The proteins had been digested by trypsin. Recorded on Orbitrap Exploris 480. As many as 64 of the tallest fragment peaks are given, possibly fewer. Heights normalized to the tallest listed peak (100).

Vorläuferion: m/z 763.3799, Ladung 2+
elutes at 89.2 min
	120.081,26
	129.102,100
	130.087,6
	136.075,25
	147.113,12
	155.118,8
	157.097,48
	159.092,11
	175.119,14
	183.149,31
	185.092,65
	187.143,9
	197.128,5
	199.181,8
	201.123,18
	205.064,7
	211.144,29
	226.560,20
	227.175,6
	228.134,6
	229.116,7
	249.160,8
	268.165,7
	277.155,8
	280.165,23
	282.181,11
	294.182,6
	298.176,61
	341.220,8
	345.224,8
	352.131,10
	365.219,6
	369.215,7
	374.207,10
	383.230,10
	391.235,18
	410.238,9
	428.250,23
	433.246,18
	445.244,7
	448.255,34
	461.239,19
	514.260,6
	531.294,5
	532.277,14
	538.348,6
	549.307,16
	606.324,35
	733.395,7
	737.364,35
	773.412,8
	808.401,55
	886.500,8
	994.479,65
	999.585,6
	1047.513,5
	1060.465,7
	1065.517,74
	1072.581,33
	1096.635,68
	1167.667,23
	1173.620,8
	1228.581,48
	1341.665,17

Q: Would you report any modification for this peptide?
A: No, there is none to report.

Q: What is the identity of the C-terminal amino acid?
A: The residue is lysine (K).

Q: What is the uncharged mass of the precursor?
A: The calculation (m/z − 1.00728) × 2 returns 1524.745 Da.

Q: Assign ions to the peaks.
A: 147.113 [y1 +K]; 294.182 [y2 +F]; 391.235 [y3 +P]; 448.255 [y4 +G]; 549.307 [y5 +T]; 606.324 [y6 +G]; 737.364 [y7 +M]; 808.401 [y8 +A]; 994.479 [y9 +W]; 1065.517 [y10 +A]; 1228.581 [y11 +Y]; 1341.665 [y12 +L]; 185.092 [b2 +SP]; 298.176 [b3 +L]; 461.239 [b4 +Y]; 532.277 [b5 +A]; 129.102 [y1-H2O]; 130.087 [y1-NH3]; 277.155 [y2-NH3]; 374.207 [y3-NH3]; 531.294 [y5-H2O]; 1047.513 [y10-H2O]; 280.165 [b3-H2O]; 157.097 [a2]; 433.246 [a4]; 183.149 [internal PL-CO]; 211.144 [internal PL]; 445.244 [internal PLYA]; 120.081 [imm F]; 136.075 [imm Y]; 159.092 [imm W]

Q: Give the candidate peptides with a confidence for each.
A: SPLYAWAMGTGPFK (firm)

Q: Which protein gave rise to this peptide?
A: ABC-type dipeptide transport system, periplasmic component (Ferpe_0761, H9UBI5), residues 245 to 258.